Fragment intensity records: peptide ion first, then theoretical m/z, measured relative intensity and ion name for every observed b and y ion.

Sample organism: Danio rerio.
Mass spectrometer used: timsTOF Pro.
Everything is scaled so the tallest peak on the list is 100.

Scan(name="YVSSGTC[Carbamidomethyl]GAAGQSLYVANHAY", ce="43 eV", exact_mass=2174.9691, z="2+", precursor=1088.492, mzs=[263.139,350.171,390.177,437.203,494.225,504.220,575.257,595.272,674.326,755.303,812.324,837.389,883.361,950.473,954.399,1037.505,1139.479,1165.564,1222.585,1421.681,1601.726], intensities=[58,100,25,61,24,22,39,35,21,42,28,33,24,54,63,26,15,22,10,10,10], label=["b2","b3","y3","b4","b5","y4","y5","b6","y6","b7","b8","y7","b9","y8","b10","y9","b12","y10","y11","y14","b16"])

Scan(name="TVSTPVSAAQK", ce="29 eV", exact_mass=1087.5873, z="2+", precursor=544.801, mzs=[288.155,346.208,389.203,417.246,504.278,585.324,603.346,700.399,801.446,888.479], intensities=[65,30,58,80,18,18,100,32,12,64], label=["b3","y3","b4","y4","y5","b6","y6","y7","y8","y9"])

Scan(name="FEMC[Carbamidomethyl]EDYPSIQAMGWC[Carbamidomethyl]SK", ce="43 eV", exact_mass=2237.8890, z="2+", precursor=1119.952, mzs=[394.175,408.159,568.189,580.255,637.276,697.232,768.317,812.259,839.354,967.412,975.322,1072.375,1167.529,1264.581,1272.491,1427.645], intensities=[76,100,18,56,14,35,68,53,29,15,38,20,29,50,32,20], label=["y3","b3","b4","y4","y5","b5","y6","b6","y7","y8","b7","b8","y10","y11","b10","y12"])

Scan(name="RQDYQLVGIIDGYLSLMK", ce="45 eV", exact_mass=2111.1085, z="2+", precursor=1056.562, mzs=[278.153,285.167,391.237,400.194,478.269,563.257,591.353,691.316,754.417,804.400,811.438,903.468,926.465,960.490,1073.574,1186.658,1301.685], intensities=[30,32,82,35,20,61,100,30,43,28,70,27,14,61,30,12,16], label=["y2","b2","y3","b3","y4","b4","y5","b5","y6","b6","y7","b7","y8","b8","b9","b10","b11"])

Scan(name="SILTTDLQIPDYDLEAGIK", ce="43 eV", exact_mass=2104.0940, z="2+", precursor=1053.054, mzs=[314.207,317.218,388.255,415.255,517.298,630.382,631.330,744.414,745.409,872.472,985.556,1120.552,1233.636,1361.695], intensities=[89,79,50,35,16,97,71,100,58,19,79,56,35,32], label=["b3","y3","y4","b4","y5","y6","b6","b7","y7","b8","b9","y10","y11","y12"])

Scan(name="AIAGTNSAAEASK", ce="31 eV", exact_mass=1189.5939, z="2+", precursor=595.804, mzs=[234.145,305.182,414.235,434.225,505.262,576.299,615.310,663.331,777.374,878.421,935.443,1006.480], intensities=[88,84,76,72,36,24,100,60,36,43,17,78], label=["y2","y3","b5","y4","y5","y6","b7","y7","y8","y9","y10","y11"])